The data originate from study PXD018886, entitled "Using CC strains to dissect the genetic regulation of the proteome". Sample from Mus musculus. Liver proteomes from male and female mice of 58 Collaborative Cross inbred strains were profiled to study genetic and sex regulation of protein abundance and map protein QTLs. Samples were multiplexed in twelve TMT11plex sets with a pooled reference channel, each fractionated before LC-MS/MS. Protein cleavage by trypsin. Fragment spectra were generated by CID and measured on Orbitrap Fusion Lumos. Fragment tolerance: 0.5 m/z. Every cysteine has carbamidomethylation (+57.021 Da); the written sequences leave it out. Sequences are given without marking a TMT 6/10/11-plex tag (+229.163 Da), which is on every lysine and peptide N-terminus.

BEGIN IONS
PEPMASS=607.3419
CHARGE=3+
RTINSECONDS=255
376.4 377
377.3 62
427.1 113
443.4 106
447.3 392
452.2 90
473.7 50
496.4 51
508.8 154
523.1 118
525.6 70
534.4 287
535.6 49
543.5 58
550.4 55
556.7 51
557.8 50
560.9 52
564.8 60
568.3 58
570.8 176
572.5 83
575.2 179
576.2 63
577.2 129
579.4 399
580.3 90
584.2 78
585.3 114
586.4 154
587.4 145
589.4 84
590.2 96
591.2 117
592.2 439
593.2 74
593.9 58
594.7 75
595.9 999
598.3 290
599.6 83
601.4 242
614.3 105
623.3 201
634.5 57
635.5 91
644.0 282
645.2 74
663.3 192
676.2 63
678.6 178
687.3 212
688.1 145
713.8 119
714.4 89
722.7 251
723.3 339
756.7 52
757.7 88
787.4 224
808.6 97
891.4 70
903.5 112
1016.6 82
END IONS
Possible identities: {"QLGCGSALQTQAK": "99%"}
Molecular formula: C71[13C]8H136N20[15N]2O24S; Calculated monoisotopic mass: 1819.0028 Da; Explained intensity: 30%; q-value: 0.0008
Fragment matches:
* 376.4 = y1
* 447.3 = y2
* 575.2 = y3
* 676.2 = y4
* 903.5 = b7
* 452.2 = b7^2
* 1016.6 = b8
* 508.8 = b8^2
* 623.3 = b10^2
* 687.3 = b11^2
* 723.3 = b12^2
* 787.4 = y5-NH3
* 443.4 = b7-H2O^2 or a2
* 601.4 = p-H2O^3
* 377.3 = y1 isotope
* 576.2 = y3 isotope